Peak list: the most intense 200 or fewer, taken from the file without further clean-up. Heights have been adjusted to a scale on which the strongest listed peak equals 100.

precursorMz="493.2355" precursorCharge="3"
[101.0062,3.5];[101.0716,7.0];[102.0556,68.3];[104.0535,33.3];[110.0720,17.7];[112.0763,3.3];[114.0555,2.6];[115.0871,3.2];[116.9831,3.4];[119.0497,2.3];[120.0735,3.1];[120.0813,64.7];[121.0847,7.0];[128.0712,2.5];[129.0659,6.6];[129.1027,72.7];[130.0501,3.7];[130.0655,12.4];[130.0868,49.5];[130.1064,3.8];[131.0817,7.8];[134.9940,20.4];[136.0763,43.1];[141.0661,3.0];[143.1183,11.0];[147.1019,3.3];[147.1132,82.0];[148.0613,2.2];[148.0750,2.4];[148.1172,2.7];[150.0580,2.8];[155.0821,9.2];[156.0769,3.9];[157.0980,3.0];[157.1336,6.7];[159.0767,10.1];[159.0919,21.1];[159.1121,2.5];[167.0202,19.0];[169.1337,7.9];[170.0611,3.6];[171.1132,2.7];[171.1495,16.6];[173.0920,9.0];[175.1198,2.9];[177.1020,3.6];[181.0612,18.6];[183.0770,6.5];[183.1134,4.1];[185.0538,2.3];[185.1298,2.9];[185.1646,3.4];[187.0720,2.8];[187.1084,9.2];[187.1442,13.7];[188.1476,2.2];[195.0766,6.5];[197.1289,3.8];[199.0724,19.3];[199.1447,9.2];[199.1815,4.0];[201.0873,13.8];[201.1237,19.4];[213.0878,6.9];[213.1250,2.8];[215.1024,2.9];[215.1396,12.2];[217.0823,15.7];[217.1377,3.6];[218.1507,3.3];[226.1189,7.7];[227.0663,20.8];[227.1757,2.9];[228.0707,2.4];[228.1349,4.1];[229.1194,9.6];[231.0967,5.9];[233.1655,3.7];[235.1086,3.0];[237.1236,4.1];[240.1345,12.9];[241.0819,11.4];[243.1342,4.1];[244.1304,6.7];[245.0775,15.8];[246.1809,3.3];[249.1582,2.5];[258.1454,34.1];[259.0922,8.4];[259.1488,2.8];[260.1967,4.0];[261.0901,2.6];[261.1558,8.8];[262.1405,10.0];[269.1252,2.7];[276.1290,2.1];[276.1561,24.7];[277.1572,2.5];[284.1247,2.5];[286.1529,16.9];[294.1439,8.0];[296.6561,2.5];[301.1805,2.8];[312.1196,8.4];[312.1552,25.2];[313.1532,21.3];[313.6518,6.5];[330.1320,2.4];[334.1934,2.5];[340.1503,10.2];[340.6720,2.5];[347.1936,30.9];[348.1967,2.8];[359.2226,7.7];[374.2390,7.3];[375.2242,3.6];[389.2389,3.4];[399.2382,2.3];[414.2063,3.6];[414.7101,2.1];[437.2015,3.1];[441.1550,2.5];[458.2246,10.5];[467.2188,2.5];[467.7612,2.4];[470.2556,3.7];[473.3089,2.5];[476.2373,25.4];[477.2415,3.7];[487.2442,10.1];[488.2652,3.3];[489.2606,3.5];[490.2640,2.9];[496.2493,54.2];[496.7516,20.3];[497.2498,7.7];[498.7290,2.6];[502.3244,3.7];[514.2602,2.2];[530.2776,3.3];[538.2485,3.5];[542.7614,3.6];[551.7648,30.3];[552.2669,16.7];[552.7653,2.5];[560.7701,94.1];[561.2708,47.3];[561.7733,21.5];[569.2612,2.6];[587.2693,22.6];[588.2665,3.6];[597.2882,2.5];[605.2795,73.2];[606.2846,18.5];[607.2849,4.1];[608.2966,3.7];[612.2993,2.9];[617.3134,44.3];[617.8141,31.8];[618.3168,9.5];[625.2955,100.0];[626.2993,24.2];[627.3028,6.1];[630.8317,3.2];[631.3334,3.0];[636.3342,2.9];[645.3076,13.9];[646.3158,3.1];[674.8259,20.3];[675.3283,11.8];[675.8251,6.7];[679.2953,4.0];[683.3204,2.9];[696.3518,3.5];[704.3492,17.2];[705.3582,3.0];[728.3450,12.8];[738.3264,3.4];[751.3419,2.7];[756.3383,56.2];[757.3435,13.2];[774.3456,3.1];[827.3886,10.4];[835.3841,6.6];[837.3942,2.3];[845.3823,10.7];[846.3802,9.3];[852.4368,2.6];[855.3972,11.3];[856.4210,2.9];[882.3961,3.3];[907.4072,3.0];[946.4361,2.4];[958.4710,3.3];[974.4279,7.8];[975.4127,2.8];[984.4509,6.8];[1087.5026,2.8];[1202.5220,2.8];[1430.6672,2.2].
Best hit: EDIERMVQ(deam)EAEK (very high)
Modifications: deamidation on Q8
Molecular formula: C60H100N16O25S
Theoretical neutral mass: 1476.6766 Da
Share of listed intensity explained: 64%
Cleavages seen: 11 of 11
Source protein: Heat shock cognate 71 kDa protein (HSPA8, P11142)
Taxon: Homo sapiens
Precursor neutral mass: 1476.685 Da
Order taken from the database: none
Peak identities: 102.0556 [a_1], 104.0535 [immonium M], 129.1027 [y_1-H2O], 130.0868 [y_1-NH3], 147.1132 [y_1], 148.1172 [y_1 isotope], 173.0920 [internal-EA-CO], 183.0770 [internal-EA-H2O], 201.0873 [internal-EA], 201.1237 [internal-DI-CO], 215.1396 [internal-IE-CO], 217.0823 [a_2], 227.0663 [b_2-H2O], 228.0707 [b_2-H2O isotope], 229.1194 [internal-DI], 231.0967 [internal-Q(deam)E-CO], 241.0819 [internal-Q(deam)E-H2O], 243.1342 [internal-IE], 245.0775 [b_2], 258.1454 [y_2-H2O], 259.0922 [internal-Q(deam)E], 259.1488 [y_2-H2O isotope], 276.1561 [y_2], 277.1572 [y_2 isotope], 286.1529 [internal-ER], 312.1196 [internal-Q(deam)EA-H2O], 313.1532 [b_5-H2O 2+], 313.6518 [b_5-H2O 2+ isotope], 330.1320 [internal-Q(deam)EA], 340.1503 [b_3-H2O], 347.1936 [y_3], 348.1967 [y_3 isotope], 399.2382 [internal-IER], 458.2246 [y_4-H2O], 476.2373 [y_4], 477.2415 [y_4 isotope], 487.2442 [y_8-H2O 2+], 496.2493 [y_8 2+], 496.7516 [y_8 2+ isotope], 497.2498 [y_8 2+ 2nd isotope], 514.2602 [internal-DIER], 530.2776 [internal-IERM], 551.7648 [y_9-H2O 2+], 552.2669 [y_9-H2O 2+ isotope], 552.7653 [y_9-H2O 2+ 2nd isotope], 560.7701 [y_9 2+], 561.2708 [y_9 2+ isotope], 561.7733 [y_9 2+ 2nd isotope], 587.2693 [y_5-H2O], 605.2795 [y_5], 606.2846 [y_5 isotope], 607.2849 [y_5 2nd isotope], 617.3134 [y_10 2+], 617.8141 [y_10 2+ isotope], 618.3168 [y_10 2+ 2nd isotope], 625.2955 [b_5-H2O], 626.2993 [b_5-H2O isotope], 627.3028 [b_5-H2O 2nd isotope], 674.8259 [y_11 2+], 675.3283 [y_11 2+ isotope], 675.8251 [y_11 2+ 2nd isotope], 704.3492 [y_6], 705.3582 [y_6 isotope], 756.3383 [b_6-H2O], 757.3435 [b_6-H2O isotope], 774.3456 [b_6], 835.3841 [y_7], 855.3972 [b_7-H2O], 984.4509 [b_8-H2O]

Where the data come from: Derived from Homo sapiens. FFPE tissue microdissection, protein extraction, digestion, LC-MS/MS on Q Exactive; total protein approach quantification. The digesting enzyme was trypsin. Which fragmentation method? HCD.